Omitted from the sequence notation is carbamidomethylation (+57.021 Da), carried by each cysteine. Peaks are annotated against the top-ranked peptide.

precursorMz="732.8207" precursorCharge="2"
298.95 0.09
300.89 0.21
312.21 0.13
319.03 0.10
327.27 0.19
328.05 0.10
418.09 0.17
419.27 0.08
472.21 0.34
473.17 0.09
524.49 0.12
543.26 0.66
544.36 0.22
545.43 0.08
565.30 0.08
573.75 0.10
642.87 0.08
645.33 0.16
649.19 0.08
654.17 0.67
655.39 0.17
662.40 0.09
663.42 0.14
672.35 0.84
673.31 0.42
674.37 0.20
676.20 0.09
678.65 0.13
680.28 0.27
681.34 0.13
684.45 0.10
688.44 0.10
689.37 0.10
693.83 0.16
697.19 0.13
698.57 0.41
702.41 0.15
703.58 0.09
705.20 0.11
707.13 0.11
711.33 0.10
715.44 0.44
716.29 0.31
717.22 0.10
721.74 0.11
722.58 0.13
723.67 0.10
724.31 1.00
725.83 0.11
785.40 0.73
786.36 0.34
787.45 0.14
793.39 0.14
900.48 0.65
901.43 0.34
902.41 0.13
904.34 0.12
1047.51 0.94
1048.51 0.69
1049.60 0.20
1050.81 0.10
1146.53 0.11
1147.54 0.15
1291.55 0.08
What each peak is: 312.21 is y2 +HR; 472.21 is y3 +C; 543.26 is y4 +A; 672.35 is y5 +E; 785.40 is y6 +I; 900.48 is y7 +D; 1047.51 is y8 +F; 524.49 is y8++; 1146.53 is y9 +V; 573.75 is y9++; 319.03 is b3 +ASC; 418.09 is b4 +V; 565.30 is b5 +F; 680.28 is b6 +D; 793.39 is b7 +I; 904.34 is b8-H2O; 724.31 is precursor-H2O++; 473.17 is y3 isotope; 544.36 is y4 isotope; 673.31 is y5 isotope; 681.34 is b6 isotope; 786.36 is y6 isotope; 901.43 is y7 isotope; 1048.51 is y8 isotope
Call: ASCVFDIEACHR - very high
Error: -1.2 ppm
Explained intensity: 58%
Protein: PDZ domain-containing protein 8 (Pdzd8, B9EJ80)
Residues: 691-702
Organism: Mus musculus
Stretches of unproven order: A1-C3, H11-R12

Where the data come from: The analysed material came from Mus musculus. Proteins were subjected to digestion with trypsin. Acquisition was done on LTQ Orbitrap. Fragment tolerance: 0.5 m/z.